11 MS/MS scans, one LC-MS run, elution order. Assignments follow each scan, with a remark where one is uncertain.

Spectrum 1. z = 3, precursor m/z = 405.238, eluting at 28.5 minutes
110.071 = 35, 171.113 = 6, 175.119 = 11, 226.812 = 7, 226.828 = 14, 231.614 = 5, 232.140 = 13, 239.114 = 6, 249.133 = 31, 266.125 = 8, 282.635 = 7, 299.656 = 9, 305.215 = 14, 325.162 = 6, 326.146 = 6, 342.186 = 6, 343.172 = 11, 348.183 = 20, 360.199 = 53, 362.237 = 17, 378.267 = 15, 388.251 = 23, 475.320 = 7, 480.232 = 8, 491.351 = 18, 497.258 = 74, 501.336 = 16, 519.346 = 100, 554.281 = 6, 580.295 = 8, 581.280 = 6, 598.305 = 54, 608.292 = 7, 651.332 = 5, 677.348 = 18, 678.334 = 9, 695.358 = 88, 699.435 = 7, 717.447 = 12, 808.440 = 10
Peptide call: [TMTpro]-GEIIAGHGR
Probability correct: 35%
Other contenders: n/a
Observed mass: 1212.692 Da
Peak labels: 497.26 y5, 110.07 immonium H, 249.13 y5^2+, 362.24 b1, 305.22 cleaved tag, 232.14 y2, 717.45 b4, 175.12 y1, 480.23 y5-17, 266.13 int(AGH), 699.44 b4-18

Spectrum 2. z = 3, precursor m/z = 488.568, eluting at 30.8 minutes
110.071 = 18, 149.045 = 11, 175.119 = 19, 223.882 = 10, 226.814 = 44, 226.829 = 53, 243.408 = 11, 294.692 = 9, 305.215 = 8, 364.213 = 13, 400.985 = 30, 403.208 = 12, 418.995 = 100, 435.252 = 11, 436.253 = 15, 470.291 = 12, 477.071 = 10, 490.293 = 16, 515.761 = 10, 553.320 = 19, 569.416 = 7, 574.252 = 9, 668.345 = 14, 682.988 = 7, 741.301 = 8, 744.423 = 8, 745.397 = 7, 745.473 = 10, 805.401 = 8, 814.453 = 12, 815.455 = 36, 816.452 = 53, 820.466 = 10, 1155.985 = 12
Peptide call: [Acetyl]-MIM[Oxidation]PQHDQLHR
Probability correct: 40%
Other contenders: [Acetyl]-M[Oxidation]IMPQHDQLHR, probability 25%
The doubt is over which residue is modified.
Observed mass: 1462.682 Da
Peak labels, assuming the first: 553.32 y4, 175.12 y1, 110.07 immonium H, 668.35 y5, 403.21 y6^2+, 515.76 y8^2+, 805.40 y6

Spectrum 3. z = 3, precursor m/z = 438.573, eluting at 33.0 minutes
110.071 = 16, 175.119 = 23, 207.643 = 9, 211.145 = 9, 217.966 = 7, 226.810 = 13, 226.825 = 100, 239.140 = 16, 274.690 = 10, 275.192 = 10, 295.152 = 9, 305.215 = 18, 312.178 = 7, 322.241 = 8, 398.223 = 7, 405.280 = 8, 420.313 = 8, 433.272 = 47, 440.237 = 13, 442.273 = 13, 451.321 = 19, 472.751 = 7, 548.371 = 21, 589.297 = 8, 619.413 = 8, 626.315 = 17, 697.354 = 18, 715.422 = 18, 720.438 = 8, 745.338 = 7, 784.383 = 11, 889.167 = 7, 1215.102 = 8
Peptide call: [TMTpro]-QPSAWQHR
Probability correct: 99%
Other contenders: n/a
Mods: a TMTpro tag on the N-terminus; Theoretical neutral mass: 1312.6961 Da; Bonds covered: 7 of 7; Observed mass: 1312.697 Da
Peak labels: 433.27 b1, 175.12 y1, 305.22 cleaved tag, 697.35 y5, 626.32 y4, 110.07 immonium H, 440.24 y3, 784.38 y6, 295.15 y2-17, 405.28 a1, 312.18 y2

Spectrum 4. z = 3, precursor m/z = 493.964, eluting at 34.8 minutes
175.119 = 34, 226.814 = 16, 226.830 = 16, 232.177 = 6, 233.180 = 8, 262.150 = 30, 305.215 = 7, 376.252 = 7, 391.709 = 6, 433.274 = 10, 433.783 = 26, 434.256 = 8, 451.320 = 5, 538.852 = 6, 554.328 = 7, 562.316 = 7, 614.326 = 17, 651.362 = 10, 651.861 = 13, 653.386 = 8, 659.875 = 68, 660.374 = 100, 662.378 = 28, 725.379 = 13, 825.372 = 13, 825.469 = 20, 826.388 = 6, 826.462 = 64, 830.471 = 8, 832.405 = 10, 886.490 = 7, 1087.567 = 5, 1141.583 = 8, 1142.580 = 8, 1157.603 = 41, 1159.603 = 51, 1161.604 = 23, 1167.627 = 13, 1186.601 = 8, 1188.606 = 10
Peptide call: [TMTpro]-EK[TMTpro]PINDR
Probability correct: 55%
Other contenders: n/a
Observed mass: 1478.870 Da
Peak labels: 175.12 y1, 433.78 b2^2+, 614.33 y5, 653.39 b6^2+, 434.26 b1, 305.22 cleaved tag, 538.85 b4^2+

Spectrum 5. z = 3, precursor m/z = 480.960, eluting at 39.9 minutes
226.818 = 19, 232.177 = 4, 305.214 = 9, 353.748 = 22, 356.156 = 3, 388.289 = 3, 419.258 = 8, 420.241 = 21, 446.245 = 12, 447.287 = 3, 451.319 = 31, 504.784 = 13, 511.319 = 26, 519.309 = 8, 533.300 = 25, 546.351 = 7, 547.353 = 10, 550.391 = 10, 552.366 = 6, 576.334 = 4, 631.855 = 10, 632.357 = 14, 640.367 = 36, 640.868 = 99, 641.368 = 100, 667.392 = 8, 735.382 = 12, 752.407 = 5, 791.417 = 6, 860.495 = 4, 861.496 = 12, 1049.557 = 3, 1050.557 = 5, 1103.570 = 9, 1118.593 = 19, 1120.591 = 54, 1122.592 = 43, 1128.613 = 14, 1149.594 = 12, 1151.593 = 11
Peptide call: [TMTpro]-DVTDRVK[TMTpro]
Probability correct: 85%
Other contenders: n/a
Mods: a TMTpro tag on the N-terminus and a TMTpro tag on K7; Theoretical neutral mass: 1439.8593 Da; Bonds covered: 5 of 6; Observed mass: 1439.858 Da
Peak labels: 451.32 y1, 511.32 y6^2+, 353.75 y3^2+, 420.24 b1, 446.25 b5^2+, 735.38 b4, 550.39 y2, 305.21 cleaved tag, 519.31 b2

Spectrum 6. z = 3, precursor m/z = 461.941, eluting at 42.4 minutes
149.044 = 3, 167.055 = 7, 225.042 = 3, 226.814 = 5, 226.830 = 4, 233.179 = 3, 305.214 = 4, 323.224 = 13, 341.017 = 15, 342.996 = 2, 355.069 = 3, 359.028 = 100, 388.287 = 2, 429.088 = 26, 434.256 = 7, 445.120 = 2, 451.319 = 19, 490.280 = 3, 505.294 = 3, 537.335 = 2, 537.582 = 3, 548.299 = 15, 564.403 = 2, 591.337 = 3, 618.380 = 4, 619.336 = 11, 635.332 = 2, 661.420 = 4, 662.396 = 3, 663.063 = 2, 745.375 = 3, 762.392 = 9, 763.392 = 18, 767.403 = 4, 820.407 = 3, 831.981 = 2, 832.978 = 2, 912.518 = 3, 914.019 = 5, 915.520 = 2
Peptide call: [TMTpro]-ENASNIK[TMTpro]
Probability correct: 80%
Other contenders: n/a
Observed mass: 1382.801 Da
Peak labels: 451.32 y1, 548.30 b2, 619.34 b3, 434.26 b1, 661.42 y3-17, 305.21 cleaved tag, 820.41 b5, 591.34 a3, 564.40 y2

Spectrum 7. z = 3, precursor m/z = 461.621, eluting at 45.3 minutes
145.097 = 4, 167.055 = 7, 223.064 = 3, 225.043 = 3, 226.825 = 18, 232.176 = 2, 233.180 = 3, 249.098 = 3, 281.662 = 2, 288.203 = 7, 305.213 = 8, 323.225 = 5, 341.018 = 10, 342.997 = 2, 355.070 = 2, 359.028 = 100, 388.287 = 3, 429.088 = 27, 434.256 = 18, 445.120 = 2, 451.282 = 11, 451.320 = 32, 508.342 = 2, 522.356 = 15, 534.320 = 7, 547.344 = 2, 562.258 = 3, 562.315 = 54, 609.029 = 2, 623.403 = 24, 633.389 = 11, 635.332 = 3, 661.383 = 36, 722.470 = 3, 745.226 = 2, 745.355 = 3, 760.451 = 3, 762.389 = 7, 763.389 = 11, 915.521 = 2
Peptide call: [TMTpro]-EQVVTAK[TMTpro]
Probability correct: 95%
Other contenders: n/a
Mods: a TMTpro tag on the N-terminus and a TMTpro tag on K7; Theoretical neutral mass: 1381.8426 Da; Bonds covered: 6 of 6; Observed mass: 1381.841 Da
Peak labels: 562.32 b2, 661.38 b3, 451.32 y1, 623.40 y3, 434.26 b1, 522.36 y2, 633.39 a3, 305.21 cleaved tag, 534.32 a2, 760.45 b4, 722.47 y4

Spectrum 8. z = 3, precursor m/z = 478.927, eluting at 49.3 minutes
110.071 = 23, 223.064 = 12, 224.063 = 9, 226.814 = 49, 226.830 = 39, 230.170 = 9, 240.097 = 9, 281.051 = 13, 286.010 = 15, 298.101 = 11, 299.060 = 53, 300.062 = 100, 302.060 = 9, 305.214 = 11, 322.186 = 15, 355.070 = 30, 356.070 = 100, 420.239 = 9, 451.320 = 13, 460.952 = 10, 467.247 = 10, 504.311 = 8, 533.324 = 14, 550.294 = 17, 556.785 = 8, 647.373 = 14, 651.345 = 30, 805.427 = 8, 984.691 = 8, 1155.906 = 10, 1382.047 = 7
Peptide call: [TMTpro]-LDNHTVEFR
Probability correct: 90%
Other contenders: n/a
Mods: a TMTpro tag on the N-terminus; Theoretical neutral mass: 1433.7588 Da; Bonds covered: 5 of 8; Observed mass: 1433.759 Da
Peak labels: 651.35 y5, 110.07 immonium H, 550.29 y4, 322.19 y2, 533.32 b2, 647.37 b3, 305.21 cleaved tag

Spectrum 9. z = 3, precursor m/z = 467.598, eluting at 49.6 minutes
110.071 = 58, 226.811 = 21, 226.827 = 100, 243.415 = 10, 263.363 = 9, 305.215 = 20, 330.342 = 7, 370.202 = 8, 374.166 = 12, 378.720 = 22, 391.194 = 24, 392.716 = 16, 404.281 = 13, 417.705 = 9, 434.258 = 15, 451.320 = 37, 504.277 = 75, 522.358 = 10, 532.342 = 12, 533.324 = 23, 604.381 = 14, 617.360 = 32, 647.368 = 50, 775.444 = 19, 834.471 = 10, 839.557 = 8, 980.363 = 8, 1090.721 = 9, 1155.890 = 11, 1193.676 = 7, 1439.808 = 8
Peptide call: [TMTpro]-LDNHLISER
Probability correct: 90%
Other contenders: n/a
Mods: a TMTpro tag on the N-terminus; Theoretical neutral mass: 1399.7744 Da; Bonds covered: 5 of 8; Observed mass: 1399.772 Da
Peak labels: 504.28 y4, 110.07 immonium H, 647.37 b3, 617.36 y5, 391.19 y3, 533.32 b2, 305.22 cleaved tag, 392.72 b4^2+, 374.17 y3-17

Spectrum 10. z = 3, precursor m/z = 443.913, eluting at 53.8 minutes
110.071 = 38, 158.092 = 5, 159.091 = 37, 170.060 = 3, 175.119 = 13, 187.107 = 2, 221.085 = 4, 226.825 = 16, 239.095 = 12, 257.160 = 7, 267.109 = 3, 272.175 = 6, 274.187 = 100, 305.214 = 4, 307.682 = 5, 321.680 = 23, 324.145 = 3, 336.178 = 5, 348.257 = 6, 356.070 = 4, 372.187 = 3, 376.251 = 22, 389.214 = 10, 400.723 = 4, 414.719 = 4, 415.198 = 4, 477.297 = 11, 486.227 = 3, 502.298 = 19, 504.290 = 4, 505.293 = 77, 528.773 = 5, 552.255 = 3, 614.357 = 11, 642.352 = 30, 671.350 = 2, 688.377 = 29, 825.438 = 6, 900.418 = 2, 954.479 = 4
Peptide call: [TMTpro]-AEHLDERR
Probability correct: 30%
Other contenders: n/a
Observed mass: 1328.717 Da
Peak labels: 505.29 b2, 110.07 immonium H, 642.35 b3, 688.38 y5, 321.68 b3^2+, 376.25 b1, 175.12 y1, 477.30 a2, 614.36 a3, 825.44 y6, 348.26 a1, 336.18 y5-17^2+, 158.09 y1-17, 954.48 y7, 305.21 cleaved tag, 267.11 int(EH), 671.35 y5-17

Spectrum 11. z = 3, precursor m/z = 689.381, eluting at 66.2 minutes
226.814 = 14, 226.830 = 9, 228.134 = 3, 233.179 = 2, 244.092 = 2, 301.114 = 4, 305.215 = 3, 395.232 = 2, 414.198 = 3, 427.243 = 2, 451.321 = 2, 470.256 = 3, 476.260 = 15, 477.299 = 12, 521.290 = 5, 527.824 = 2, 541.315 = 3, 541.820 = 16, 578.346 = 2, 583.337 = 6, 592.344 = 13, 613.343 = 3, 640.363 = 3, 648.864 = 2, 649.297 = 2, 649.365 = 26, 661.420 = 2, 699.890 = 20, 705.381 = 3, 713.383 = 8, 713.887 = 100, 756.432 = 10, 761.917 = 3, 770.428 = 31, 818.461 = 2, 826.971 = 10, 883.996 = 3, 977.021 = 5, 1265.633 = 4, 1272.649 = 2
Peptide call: [Acetyl]-M[Oxidation]TRPILASLDLQAM[Oxidation]K[TMTpro]
Probability correct: 40%
Other contenders: n/a
Observed mass: 2065.121 Da
Peak labels: 770.43 b6, 521.29 b9^2+, 613.34 y8^2+, 305.22 cleaved tag, 648.86 y9^2+, 451.32 y1

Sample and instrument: Proteolysis was carried out with trypsin. Spectra from Orbitrap Fusion Lumos.